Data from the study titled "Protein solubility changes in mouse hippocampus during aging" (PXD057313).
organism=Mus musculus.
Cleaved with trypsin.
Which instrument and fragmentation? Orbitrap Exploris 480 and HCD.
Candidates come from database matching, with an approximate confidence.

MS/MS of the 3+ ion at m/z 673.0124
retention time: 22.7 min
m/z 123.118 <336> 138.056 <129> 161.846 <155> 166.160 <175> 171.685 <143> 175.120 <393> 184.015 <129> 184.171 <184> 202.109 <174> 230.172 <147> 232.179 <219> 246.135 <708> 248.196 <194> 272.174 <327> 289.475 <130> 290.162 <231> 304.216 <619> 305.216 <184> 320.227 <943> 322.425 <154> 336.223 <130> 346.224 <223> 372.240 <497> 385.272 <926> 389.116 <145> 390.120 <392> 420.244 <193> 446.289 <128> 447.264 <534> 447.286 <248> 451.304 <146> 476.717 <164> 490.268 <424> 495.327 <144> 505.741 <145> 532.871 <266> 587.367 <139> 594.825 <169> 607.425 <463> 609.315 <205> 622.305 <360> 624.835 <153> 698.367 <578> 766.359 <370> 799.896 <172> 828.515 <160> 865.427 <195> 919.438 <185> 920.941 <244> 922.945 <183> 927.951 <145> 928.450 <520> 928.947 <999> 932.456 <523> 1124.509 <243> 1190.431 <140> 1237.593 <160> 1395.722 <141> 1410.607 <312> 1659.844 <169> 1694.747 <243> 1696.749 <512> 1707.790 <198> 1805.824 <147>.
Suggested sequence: [TMTpro]-DSDSGVGSDNGDK[TMTpro]R, probability 99%
Formula: C68[13C]14H135N21[15N]4O33
Calculated monoisotopic mass: 2016.0005 Da
Error: +7.4 ppm
Cleavages seen: 7 of 13
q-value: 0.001
Source protein: Leucine-rich repeat and calponin homology domain-containing protein 1 (Lrch1, P62046)
Species: Mus musculus
Residues the ladder does not order: S2-D3, S4-G5, G7-D9, N10-D12
Peak labels: y1 175.120, y2 607.425, y2 2+ 304.216, y5 2+ 447.264, y11 1395.722, y11 2+ 698.367, b1 420.244, b3 622.305, b5 766.359, b6 865.427, b9 1124.509, b12 1410.607, intact tag 305.216